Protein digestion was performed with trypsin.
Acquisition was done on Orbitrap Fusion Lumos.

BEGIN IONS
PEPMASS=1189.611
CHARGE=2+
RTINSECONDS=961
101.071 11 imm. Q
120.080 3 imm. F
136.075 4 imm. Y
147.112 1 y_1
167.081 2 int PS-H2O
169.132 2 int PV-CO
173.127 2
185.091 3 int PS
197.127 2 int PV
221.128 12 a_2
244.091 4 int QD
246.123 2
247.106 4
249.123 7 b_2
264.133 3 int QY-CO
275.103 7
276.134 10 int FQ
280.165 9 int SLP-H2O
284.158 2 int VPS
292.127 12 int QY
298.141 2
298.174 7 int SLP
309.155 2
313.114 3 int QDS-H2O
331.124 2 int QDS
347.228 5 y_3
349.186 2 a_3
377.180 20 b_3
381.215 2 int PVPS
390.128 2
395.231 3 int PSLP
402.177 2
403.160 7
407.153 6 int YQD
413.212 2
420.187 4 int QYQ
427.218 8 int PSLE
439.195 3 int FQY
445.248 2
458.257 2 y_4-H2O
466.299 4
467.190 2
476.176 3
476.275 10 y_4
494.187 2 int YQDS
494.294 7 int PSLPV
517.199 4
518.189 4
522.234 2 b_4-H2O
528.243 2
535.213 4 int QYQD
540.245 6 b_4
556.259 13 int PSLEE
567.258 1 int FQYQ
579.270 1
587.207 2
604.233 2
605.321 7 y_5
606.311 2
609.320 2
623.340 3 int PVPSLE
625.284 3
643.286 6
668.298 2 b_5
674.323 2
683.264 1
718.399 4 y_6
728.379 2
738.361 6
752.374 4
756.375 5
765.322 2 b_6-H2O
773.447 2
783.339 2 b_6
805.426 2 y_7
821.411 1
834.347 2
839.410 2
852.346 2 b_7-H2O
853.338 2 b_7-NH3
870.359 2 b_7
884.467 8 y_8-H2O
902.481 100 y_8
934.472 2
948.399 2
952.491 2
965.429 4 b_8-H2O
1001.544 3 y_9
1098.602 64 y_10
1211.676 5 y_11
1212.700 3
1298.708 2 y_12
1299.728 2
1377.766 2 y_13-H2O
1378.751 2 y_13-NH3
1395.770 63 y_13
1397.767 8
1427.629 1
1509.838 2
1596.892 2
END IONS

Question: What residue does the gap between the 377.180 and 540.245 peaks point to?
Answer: For a gap of 163.065, the match is tyrosine (Y), with residue mass 163.063.

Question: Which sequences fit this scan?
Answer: TFQYQDSLPSLPVPSLEESLK
Estimated confidence: high

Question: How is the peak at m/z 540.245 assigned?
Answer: The ion b_4 gives the peak at m/z 540.245; it corresponds to the first 4 residues (TFQY), charge 1+.